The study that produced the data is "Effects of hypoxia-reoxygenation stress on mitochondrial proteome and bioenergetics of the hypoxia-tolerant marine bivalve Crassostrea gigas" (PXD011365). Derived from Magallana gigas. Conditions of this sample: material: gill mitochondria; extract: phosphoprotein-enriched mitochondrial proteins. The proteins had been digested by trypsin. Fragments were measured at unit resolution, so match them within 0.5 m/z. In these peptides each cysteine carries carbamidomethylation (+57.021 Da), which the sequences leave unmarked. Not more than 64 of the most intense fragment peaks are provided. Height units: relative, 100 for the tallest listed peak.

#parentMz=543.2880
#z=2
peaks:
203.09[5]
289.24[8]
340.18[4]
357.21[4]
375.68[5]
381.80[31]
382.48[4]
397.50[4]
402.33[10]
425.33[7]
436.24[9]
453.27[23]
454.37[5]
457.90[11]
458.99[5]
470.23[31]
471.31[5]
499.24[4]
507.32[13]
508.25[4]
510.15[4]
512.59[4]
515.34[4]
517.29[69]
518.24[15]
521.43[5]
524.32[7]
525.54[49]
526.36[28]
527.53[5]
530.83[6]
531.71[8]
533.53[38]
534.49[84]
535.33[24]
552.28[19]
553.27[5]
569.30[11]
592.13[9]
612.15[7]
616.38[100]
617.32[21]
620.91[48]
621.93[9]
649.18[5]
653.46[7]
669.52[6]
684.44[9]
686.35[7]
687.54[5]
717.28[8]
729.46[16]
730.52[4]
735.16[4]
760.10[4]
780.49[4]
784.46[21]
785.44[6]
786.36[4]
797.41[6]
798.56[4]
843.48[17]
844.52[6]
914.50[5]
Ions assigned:
y2	289.24
b4-NH3	340.18
b4	357.21
y3	402.33
b5-NH3	453.27
b5-NH3 M+1	454.37
y8²⁺	457.90
b5	470.23
b5 M+1	471.31
y4-H2O	499.24
y4	517.29
y4 M+1	518.24
precursor-H2O²⁺	534.49
b6-NH3	552.28
b6-NH3 M+1	553.27
b6	569.30
y5	616.38
y5 M+1	617.32
b7	684.44
y6	729.46
y6 M+1	730.52
b8-NH3	780.49
b8	797.41
b8 M+1	798.56
y7	843.48
y7 M+1	844.52
y8	914.50
Match: GNANLVDLNR [0.99]
Modified residues: none | Calculated monoisotopic mass: 1084.5625 Da | Precursor error: -1.0 ppm | Explained intensity: 55% | Cleavages seen: 7 of 9 | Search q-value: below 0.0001 | Observed mass: 1084.561 Da